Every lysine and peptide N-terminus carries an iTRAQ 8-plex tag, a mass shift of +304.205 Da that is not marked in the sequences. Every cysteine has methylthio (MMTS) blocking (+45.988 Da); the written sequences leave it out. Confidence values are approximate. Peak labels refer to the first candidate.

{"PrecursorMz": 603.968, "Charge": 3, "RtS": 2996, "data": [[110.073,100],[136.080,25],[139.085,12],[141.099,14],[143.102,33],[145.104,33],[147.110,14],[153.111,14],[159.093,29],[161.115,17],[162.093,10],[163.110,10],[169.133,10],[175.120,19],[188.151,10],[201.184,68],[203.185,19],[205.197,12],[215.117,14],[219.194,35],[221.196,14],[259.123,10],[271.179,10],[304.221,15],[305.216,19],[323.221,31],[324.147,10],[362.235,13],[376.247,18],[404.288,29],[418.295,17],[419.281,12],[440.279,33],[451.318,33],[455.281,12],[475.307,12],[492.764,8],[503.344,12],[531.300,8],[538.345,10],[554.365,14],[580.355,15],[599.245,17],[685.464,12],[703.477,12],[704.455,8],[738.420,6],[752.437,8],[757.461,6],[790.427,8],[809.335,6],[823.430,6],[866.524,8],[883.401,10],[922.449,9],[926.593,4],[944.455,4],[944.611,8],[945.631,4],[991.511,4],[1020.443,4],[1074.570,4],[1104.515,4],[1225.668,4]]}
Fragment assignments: 175.120 y1; 599.245 y5; 883.401 y8; 1020.443 y9; 418.295 b1; 790.427 b4; 492.764 b6++; 215.117 y2-NH3; 809.335 y7-NH3; 110.073 Imm-H; 159.093 Imm-W
What it could be:
1) LWADHGVQACFGR (near certain, 98%)
Modified residues: only the fixed ones
Elemental formula: C73[13C]7H120N23[15N]O20S2
Cleavages seen: 6 of 12
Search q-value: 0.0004
Protein: Guanine nucleotide-binding protein G(i) subunit alpha-2 (GNAI2, P04899)
Taxon: Homo sapiens
Residues whose order the peaks leave open: W2-D4, V7-Q8, A9-G12

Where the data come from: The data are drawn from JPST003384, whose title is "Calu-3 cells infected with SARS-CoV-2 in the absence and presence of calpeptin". The sample derives from Homo sapiens. Experimental condition: strain: Calu-3; material: cells. The digestion used trypsin. Spectrometer: TripleTOF 5600.